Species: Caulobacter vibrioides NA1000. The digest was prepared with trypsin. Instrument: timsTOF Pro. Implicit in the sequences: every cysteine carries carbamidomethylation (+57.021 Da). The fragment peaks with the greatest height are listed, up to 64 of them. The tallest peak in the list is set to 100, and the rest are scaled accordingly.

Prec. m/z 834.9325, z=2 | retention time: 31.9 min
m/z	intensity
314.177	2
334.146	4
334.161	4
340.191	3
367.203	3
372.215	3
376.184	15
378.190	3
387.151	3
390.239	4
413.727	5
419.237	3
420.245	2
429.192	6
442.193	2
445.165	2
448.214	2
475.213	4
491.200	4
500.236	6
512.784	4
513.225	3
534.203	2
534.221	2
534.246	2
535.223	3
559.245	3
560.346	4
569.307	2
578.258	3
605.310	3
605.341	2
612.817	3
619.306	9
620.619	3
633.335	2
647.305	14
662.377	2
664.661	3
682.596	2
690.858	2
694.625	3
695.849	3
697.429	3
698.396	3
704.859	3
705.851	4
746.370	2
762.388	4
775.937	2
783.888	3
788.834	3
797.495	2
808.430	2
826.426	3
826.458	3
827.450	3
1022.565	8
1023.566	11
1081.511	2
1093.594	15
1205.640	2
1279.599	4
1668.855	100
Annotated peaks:
| m/z | ion |
|---|---|
| 390.239 | y4 |
| 560.346 | y6 |
| 826.458 | y8 |
| 413.727 | y8^2 |
| 1022.565 | y10 |
| 1093.594 | y11 |
| 704.859 | y14^2 |
| 376.184 | b3 |
| 647.305 | b6 |
| 808.430 | y8-H2O |
| 1205.640 | y12-NH3 |
| 695.849 | y14-H2O^2 |
| 619.306 | a6 |
| 826.426 | parent-NH3^2 |
| 1668.855 | parent |
| 387.151 | int DAEA |
| 633.335 | int PVEHAV |
Call: LFDAEAPVEHAVSVGK
Est. probability: 0.85
Lower-ranked matches: something unlisted (0.15)
Modified residues: none | Formula: C75H117N19O24 | Theoretical neutral mass: 1667.8519 Da | Explained intensity: 57% | Bond coverage: 7 of 15 | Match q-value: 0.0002 | Peptide ends: one end was not made by the enzyme